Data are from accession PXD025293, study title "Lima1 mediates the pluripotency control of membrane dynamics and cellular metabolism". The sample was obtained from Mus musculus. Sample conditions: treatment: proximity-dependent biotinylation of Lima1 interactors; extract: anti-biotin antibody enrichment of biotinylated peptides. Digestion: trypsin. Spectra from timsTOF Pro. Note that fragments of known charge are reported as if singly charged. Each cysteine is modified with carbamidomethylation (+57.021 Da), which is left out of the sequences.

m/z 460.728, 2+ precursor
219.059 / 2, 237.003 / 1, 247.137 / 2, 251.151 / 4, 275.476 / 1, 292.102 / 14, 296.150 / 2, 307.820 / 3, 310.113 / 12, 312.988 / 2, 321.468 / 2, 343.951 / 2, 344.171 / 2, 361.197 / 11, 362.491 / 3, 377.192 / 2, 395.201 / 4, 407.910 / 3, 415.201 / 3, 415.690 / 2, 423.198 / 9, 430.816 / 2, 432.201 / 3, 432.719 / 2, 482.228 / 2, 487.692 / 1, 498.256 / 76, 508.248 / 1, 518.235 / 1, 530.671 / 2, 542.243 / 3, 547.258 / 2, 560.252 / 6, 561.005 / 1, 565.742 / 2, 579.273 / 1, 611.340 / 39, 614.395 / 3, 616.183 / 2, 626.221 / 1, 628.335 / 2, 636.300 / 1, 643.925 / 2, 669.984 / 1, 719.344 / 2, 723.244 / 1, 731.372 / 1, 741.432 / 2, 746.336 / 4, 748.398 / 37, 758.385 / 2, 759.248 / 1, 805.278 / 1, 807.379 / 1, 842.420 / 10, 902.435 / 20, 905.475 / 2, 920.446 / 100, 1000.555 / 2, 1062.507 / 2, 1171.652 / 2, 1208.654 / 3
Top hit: GDHIHWR (prob. 0.99)
Modified residues: none
Molecular formula: C41H57N15O10
Monoisotopic mass: 919.4413 Da
Intensity explained: 73%
Bond coverage: 5 of 6
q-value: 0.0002
From protein: Thioredoxin domain-containing protein 12 (Txndc12, Q9CQU0)
Position in protein: 33-39
Organism: Mus musculus
Neutral mass: 919.441 Da
Termini: one end was not made by the enzyme
Order not fixed by the main ion series: G1-D2
Peak assignments:
* 251.151 = internal-HI
* 292.102 = b3-H2O
* 310.113 = b3
* 344.171 = y2-NH3
* 361.197 = y2
* 395.201 = a4
* 423.198 = b4
* 498.256 = y3
* 542.243 = b5-H2O
* 560.252 = b5
* 611.340 = y4
* 731.372 = y5-NH3
* 746.336 = b6
* 748.398 = y5
* 920.446 = prec